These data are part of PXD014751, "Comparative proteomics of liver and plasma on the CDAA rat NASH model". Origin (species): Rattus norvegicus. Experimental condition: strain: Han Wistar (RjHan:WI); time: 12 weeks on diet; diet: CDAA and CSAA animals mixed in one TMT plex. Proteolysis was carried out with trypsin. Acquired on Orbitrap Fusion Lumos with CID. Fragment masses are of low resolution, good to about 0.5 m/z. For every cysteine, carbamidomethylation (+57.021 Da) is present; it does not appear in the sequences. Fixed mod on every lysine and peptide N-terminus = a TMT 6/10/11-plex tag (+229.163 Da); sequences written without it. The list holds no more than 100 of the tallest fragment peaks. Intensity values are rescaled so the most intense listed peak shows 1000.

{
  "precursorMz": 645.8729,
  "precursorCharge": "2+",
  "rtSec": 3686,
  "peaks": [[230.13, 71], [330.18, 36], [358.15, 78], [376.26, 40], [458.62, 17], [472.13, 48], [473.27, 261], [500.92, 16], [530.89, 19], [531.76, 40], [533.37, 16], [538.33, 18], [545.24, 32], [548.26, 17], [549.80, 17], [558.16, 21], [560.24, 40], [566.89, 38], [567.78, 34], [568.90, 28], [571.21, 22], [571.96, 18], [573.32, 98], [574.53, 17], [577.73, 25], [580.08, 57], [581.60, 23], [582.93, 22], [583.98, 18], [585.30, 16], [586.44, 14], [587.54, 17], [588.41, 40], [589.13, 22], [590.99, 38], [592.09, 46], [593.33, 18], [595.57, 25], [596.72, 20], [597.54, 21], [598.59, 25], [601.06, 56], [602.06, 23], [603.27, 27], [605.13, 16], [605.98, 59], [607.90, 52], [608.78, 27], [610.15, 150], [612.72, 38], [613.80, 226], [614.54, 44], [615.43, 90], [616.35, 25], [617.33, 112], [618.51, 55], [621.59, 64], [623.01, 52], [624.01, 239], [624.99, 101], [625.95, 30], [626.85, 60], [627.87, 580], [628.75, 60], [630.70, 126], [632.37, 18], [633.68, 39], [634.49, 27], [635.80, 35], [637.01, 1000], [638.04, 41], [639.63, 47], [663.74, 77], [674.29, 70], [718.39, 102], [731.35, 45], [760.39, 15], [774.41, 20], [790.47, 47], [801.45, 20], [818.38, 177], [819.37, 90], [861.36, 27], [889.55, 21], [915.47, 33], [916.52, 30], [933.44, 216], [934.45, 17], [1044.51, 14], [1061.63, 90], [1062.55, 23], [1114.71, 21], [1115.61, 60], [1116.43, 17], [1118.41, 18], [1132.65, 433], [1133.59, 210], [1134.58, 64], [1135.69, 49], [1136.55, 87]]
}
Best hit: QNTTGSPK (99%)
Modifications: only the fixed ones
Calculated monoisotopic mass: 1289.7345 Da
Error: -2.5 ppm
Intensity explained: 34%
Bonds covered: 7 of 7
Protein match: Partitioning defective 3 homolog (Pard3, Q9Z340)
Position in protein: 182-189
Order not shown by the fragments: none
Peak assignments:
a1: 330.18
b1: 358.15
y1: 376.26
b2: 472.13
y2: 473.27
a3: 545.24
y3: 560.24
b3: 573.32
y4: 617.33
y4 13C: 618.51
precursor-H2O^2: 637.01
b4: 674.29
y5: 718.39
b5: 731.35
b6: 818.38
y7: 933.44
y7 13C: 934.45